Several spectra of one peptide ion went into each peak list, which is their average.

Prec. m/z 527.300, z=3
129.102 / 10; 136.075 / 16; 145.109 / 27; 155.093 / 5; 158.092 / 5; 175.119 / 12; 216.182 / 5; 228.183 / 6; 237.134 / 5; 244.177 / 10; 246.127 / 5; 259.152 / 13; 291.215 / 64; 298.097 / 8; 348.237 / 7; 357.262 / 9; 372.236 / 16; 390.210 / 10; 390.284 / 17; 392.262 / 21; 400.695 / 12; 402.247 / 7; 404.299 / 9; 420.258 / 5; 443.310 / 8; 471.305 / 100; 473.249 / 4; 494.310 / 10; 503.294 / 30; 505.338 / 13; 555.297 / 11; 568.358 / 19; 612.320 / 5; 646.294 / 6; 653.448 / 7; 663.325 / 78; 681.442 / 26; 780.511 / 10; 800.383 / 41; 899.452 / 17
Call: (itraq4)-VINPLVHC(cam)ITNR
Probability: 99%
Modifications: an iTRAQ 4-plex tag on the N-terminus and carbamidomethylation on C8; Molecular formula: C66[13C]3H118N21[15N]O18S; Calculated monoisotopic mass: 1578.8786 Da; Intensity explained: 67%; Bonds covered: 10 of 11; Order not shown by the fragments: T10-N11
What each peak is:
175.119 → y1
390.210 → y3
503.294 → y4
663.325 → y5
800.383 → y6
400.695 → y6²⁺
899.452 → y7
555.297 → y9²⁺
612.320 → y10²⁺
244.177 → b1
357.262 → b2
471.305 → b3
568.358 → b4
681.442 → b5
780.511 → b6
158.092 → y1-NH3
646.294 → y5-NH3
216.182 → a1
443.310 → a3
653.448 → a5
237.134 → VH internal
298.097 → HC(cam) internal
145.109 → tag ion

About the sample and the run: Source species: Plasmodium falciparum. Precursors were fragmented using HCD.